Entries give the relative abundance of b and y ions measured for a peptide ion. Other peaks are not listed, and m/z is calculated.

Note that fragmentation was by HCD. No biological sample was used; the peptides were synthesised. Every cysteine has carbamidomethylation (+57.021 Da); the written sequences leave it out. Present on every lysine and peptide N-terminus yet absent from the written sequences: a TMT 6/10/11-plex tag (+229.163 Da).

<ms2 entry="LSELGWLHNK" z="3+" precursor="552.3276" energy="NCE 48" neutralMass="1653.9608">
<mz_array>314.192 343.254 376.276 430.286 490.319 559.329 627.378 672.413 729.434 740.462 915.514</mz_array>
<intensity_array>180 380 519 330 879 999 220 420 809 30 70</intensity_array>
<annotation>"y3^2" "b1" "y1" "b2" "y2" "b3" "y3" "b4" "b5" "y4" "b6"</annotation>
</ms2>

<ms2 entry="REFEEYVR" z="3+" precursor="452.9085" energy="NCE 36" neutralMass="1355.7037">
<mz_array>175.119 193.639 219.129 258.161 274.187 331.695 386.271 396.216 437.251 460.737 515.314 542.269 566.293 591.803 695.336 842.404 920.468 971.447 1083.531</mz_array>
<intensity_array>999 240 30 200 230 70 20 310 480 989 10 430 460 130 210 120 150 70 60</intensity_array>
<annotation>"y1" "b1^2" "y3^2" "b2^2" "y2" "b3^2" "b1" "b4^2" "y3" "b5^2" "b2" "b6^2" "y4" "b7^2" "y5" "y6" "b5" "y7" "b6"</annotation>
</ms2>

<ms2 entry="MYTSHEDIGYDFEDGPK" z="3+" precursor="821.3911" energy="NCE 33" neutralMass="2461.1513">
<mz_array>237.168 361.211 376.276 425.210 473.328 489.731 530.350 547.245 603.787 625.322 632.297 645.377 712.354 713.829 771.343 774.419 849.413 921.488 966.912 978.455 1036.515 1093.482 1199.578 1256.600</mz_array>
<intensity_array>20 30 160 120 160 190 390 999 120 40 290 140 150 50 200 100 40 120 20 30 70 40 40 80</intensity_array>
<annotation>"y2^2" "b1" "y1" "b5^2" "y2" "b6^2" "y3" "b7^2" "b8^2" "b3" "b9^2" "y4" "b4" "b10^2" "b11^2" "y5" "b5" "y6" "b14^2" "b6" "y7" "b7" "y8" "y9"</annotation>
</ms2>

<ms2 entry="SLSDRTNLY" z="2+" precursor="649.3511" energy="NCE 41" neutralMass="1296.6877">
<mz_array>182.081 295.165 317.202 394.727 430.286 502.272 517.318 558.814 632.345 666.357 781.384 868.416 889.494 981.500 1003.537</mz_array>
<intensity_array>110 100 400 190 400 210 350 90 999 659 50 180 40 240 50</intensity_array>
<annotation>"y1" "y2" "b1" "b5^2" "b2" "b7^2" "b3" "b8^2" "b4" "y5" "y6" "y7" "b6" "y8" "b7"</annotation>
</ms2>

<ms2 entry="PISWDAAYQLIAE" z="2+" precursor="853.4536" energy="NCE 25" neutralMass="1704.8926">
<mz_array>219.098 332.182 440.307 445.266 573.324 828.445 899.482 970.520 1133.583 1261.641 1374.725</mz_array>
<intensity_array>189 100 122 56 56 100 200 999 200 155 122</intensity_array>
<annotation>"y2" "y3" "b2" "y4" "y5" "b5" "b6" "b7" "b8" "b9" "b10"</annotation>
</ms2>

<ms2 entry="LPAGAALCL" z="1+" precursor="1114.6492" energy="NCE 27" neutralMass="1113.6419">
<mz_array>292.133 343.254 405.217 440.307 476.254 511.344 568.366 604.312 639.403 710.440 772.402 823.524 983.555</mz_array>
<intensity_array>40 589 20 40 10 170 100 20 260 360 999 460 210</intensity_array>
<annotation>"y2" "b1" "y3" "b2" "y4" "b3" "b4" "y6" "b5" "b6" "y8" "b7" "b8"</annotation>
</ms2>